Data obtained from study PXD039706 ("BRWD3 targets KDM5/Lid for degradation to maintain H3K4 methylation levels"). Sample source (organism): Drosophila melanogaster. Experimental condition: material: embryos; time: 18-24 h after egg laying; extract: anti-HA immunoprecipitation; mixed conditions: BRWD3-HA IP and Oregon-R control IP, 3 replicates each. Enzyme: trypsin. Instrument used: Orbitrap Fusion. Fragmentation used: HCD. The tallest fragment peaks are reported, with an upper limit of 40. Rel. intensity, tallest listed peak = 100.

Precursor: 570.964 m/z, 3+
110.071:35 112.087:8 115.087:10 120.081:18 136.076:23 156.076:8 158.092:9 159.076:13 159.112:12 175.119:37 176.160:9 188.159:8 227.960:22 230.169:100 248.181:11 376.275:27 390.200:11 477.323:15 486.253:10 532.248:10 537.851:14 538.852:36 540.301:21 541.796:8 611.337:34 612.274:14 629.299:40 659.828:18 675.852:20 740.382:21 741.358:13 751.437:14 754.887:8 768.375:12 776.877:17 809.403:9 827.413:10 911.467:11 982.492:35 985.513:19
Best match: [+229.1629]-YFAESVRPGNE[+57.0215]R 90%
Mods: a TMT 6/10/11-plex tag on the N-terminus and carbamidomethylation on E11 | Elemental formula: C72[13C]4H116N21[15N]O23 | Theoretical neutral mass: 1709.8688 Da | Backbone bonds with an ion: 9 of 11 | Residues whose order the peaks leave open: V6-R7, G9-N10
Fragment matches: 112.09 R-NH3 immonium, 120.08 F immonium, 136.08 Y immonium, 158.09 y1-NH3, 175.12 y1, 230.17 cleaved tag, 486.25 y8^2, 532.25 y4, 540.30 b2, 541.80 b7^2, 611.34 b3, 612.27 y5-NH3, 629.30 y5, 659.83 y11^2, 675.85 b10^2, 740.38 b4, 768.38 y6-NH3, 809.40 b5-H2O, 827.41 b5